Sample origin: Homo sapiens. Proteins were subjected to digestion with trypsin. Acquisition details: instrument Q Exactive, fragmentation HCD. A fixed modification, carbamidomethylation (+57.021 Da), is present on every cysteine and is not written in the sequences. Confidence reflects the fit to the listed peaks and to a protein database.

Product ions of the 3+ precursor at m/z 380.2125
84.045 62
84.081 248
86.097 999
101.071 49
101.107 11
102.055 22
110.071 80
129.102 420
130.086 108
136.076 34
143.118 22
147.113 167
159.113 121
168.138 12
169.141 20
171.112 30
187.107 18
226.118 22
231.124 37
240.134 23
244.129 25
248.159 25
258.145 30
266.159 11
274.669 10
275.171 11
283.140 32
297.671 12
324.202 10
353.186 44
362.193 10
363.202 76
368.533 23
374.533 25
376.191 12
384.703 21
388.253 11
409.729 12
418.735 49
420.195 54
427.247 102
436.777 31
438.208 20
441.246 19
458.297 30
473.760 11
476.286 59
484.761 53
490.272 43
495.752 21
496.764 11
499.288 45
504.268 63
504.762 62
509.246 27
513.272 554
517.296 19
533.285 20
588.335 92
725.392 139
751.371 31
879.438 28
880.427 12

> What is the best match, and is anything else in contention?
LGDKHAT[+27.9949]LQK, fairly high, 90%

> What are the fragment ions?
86.097	Imm-L/I
513.272	y9++
129.102	y1-H2O
84.081	Imm-K-NH3
147.113	y1
725.392	y6
130.086	y1-NH3
427.247	y7++
588.335	y5
110.071	Imm-H
363.202	y6++
504.268	y9-H2O++
504.762	y9-NH3++
84.045	Imm-Q-NH3
484.761	y8++
101.071	Imm-Q
418.735	y7-NH3++
499.288	y4-H2O
751.371	b7
258.145	a3
171.112	b2
374.533	prec-NH3+++
244.129	int(DK)
143.118	a2
533.285	b5-H2O
438.208	int(GDKH)
517.296	y4
376.191	b7++
275.171	y2
388.253	y3
496.764	b9++
266.159	int(KH)
101.107	Imm-K

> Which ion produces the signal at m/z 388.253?
Ion y3 is the peak at m/z 388.253: the last 3 residues (LQK), charge 1+.

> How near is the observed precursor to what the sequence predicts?
A theoretical m/z of 380.2120 puts the error at +1.3 ppm.

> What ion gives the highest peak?
For m/z 86.097, the assignment is Imm-L/I: the immonium ion of leucine or isoleucine.